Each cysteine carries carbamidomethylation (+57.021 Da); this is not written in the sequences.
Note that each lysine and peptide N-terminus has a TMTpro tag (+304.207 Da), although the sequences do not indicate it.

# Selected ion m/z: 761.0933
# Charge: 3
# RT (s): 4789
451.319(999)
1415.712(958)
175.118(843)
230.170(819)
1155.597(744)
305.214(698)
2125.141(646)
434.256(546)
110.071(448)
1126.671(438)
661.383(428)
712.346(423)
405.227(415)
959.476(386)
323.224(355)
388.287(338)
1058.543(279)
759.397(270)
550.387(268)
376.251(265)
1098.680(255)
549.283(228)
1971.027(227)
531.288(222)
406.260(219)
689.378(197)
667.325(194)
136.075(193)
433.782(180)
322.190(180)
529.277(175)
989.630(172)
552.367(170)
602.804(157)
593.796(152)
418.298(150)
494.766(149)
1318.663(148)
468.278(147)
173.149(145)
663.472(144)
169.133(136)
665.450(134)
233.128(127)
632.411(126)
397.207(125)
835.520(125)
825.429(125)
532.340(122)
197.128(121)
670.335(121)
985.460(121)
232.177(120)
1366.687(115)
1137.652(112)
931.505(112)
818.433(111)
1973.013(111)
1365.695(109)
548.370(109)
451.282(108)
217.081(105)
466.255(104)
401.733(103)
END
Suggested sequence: EKPYPVAEVEQLDR 99%
Modified residues: only the fixed ones | Mass error: -1.3 ppm | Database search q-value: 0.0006 | From protein: Lon protease homolog 2, peroxisomal (Lonp2, Q9DBN5) | Residues: 116-129 | Taxon: Mus musculus | Stretches of unproven order: A7-E8, V9-E10, Q11-D13
Peak identities: 1415.712 [y12], 175.118 [y1], 1155.597 [y10], 305.214 [cleaved tag], 434.256 [b1], 1126.671 [b4], 959.476 [y8], 1058.543 [y9], 759.397 [y6], 1098.680 [a4], 531.288 [y4], 406.260 [a1], 136.075 [immonium Y], 433.782 [b2²⁺], 1318.663 [y11], 397.207 [internal PVAE], 931.505 [b11-NH3²⁺]

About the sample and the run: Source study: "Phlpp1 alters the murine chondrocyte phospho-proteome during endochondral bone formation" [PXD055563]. The sample material stems from Mus musculus. enzyme=trypsin. MS/MS acquired on Orbitrap Fusion Lumos.